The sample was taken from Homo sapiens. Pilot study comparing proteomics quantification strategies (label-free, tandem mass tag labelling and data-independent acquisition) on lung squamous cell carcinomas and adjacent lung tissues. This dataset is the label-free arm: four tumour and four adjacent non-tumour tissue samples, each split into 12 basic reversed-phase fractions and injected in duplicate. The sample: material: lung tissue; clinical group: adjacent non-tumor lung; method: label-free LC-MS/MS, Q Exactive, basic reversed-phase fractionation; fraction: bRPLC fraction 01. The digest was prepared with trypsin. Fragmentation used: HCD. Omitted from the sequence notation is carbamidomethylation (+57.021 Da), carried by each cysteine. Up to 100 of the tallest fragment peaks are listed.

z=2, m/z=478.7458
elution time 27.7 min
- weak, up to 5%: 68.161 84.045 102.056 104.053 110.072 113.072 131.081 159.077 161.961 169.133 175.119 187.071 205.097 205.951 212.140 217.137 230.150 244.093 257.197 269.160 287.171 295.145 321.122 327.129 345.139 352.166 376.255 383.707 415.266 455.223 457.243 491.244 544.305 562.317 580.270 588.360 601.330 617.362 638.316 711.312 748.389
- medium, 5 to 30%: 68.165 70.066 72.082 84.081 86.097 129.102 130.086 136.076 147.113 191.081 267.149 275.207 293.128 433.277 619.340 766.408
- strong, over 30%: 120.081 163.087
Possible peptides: {"[Carbamyl]-FFGEGTKK": "99%"}
Modifications: carbamylation on the N-terminus; Monoisotopic mass: 955.4763 Da; Precursor error: +0.7 ppm; Explained intensity: 73%; Bond coverage: 7 of 7; Source protein: Apolipoprotein B-100 (APOB, P04114); Species: Homo sapiens; Measured neutral mass: 955.477 Da; Order taken from the database: none
Explained peaks:
147.113	y1
275.207	y2
376.255	y3
433.277	y4
562.317	y5
619.340	y6
766.408	y7
383.707	y7(2+)
191.081	b1
129.102	y1-18
130.086	y1-17
257.197	y2-18
415.266	y4-18
544.305	y5-18
601.330	y6-18
163.087	a1
131.081	internal GT-28
159.077	internal GT
187.071	internal GE
205.097	internal FG
212.140	internal TK-18
230.150	internal TK
244.093	internal GEG
269.160	internal GTK-18
287.171	internal GTK
345.139	internal GEGT
84.045	immonium E-18
84.081	immonium K-17
102.056	immonium E
120.081	immonium F